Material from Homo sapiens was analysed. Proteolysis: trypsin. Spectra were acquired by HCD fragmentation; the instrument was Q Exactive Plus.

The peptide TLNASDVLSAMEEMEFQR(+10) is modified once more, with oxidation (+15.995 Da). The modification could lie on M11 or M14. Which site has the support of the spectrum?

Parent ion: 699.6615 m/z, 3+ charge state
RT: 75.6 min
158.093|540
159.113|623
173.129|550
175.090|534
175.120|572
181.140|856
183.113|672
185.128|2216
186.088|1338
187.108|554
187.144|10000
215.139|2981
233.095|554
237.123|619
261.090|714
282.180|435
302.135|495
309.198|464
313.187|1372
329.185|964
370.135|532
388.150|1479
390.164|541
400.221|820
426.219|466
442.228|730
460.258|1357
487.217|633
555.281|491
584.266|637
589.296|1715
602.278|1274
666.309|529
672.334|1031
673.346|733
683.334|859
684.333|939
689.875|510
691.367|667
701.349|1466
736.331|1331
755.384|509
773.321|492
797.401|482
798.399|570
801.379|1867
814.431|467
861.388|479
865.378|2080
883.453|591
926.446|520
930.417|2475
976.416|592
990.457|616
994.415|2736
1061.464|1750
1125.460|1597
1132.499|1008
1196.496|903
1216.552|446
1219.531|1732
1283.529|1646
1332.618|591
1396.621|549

The modification is placed on M14, which gives TLNASDVLSAMEEM(ox)EFQR(+10). Take y5 at 736.331, y6 at 865.378 and y7 at 994.415: this evidence fits M14 and not M11.

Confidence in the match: 0.90
Annotated peaks: 185.128 (y1), 313.187 (y2), 460.258 (y3), 589.296 (y4), 736.331 (y5), 865.378 (y6), 994.415 (y7), 1125.460 (y8), 1196.496 (y9), 1283.529 (y10), 1396.621 (y11), 215.139 (b2), 329.185 (b3), 400.221 (b4), 602.278 (b6), 701.349 (b7), 814.431 (b8), 672.334 (y5-CH4SO), 801.379 (y6-CH4SO), 930.417 (y7-CH4SO), 976.416 (y7-H2O), 1061.464 (y8-CH4SO), 1132.499 (y9-CH4SO), 1219.531 (y10-CH4SO), 1332.618 (y11-CH4SO), 584.266 (b6-H2O), 683.334 (b7-H2O), 797.401 (b8-NH3), 883.453 (b9-H2O), 187.144 (a2), 158.093 (NA-CO internal), 186.088 (NA internal), 233.095 (ME-CO internal), 261.090 (ME internal), 302.135 (SDV internal), 388.150 (NASD internal)